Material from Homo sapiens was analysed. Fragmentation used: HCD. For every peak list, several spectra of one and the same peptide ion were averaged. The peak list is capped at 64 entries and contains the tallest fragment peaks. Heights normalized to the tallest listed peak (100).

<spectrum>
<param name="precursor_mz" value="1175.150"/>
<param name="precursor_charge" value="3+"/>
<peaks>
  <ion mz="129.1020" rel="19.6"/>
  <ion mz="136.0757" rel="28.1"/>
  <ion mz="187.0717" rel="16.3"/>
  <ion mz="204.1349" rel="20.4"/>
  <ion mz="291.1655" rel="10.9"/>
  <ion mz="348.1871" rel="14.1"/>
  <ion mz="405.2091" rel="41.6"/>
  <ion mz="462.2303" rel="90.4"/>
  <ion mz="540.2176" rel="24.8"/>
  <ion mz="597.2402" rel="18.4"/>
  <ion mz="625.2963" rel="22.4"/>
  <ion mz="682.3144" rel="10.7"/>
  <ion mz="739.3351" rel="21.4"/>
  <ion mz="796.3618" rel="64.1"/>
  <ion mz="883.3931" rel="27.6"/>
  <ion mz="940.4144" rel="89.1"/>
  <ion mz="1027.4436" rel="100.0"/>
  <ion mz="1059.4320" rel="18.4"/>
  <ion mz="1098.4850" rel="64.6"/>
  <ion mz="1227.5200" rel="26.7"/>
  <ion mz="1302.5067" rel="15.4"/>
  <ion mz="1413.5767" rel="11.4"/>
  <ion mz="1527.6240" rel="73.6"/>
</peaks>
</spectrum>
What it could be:
  GSRGGSGGSHGGGSGFGGESGGSYGGGEEASGSGGGYGGGSGK | 0.90
Formula: C138H203N49O61 | Calculated mass: 3522.4289 Da | Explained intensity: 91% | Cleavages seen: 16 of 42 | From protein: Keratin, type I cytoskeletal 9 (KRT9, P35527) | Taxon: Homo sapiens | Residues the ladder does not order: G1-S14, G15-Y24, G27-E28, E29-A30, G42-K43
Fragment matches: 1027.44 [y13], 462.23 [y6], 940.41 [y12], 1527.62 [y19], 1098.49 [b14], 796.36 [y10], 405.21 [y5], 136.08 [Imm-Y], 883.39 [y11], 1227.52 [y15], 625.30 [y7], 739.34 [y9], 204.13 [y2], 129.10 [y1-H2O], 187.07 [int. GE], 348.19 [y4], 1413.58 [y17], 291.17 [y3], 682.31 [y8]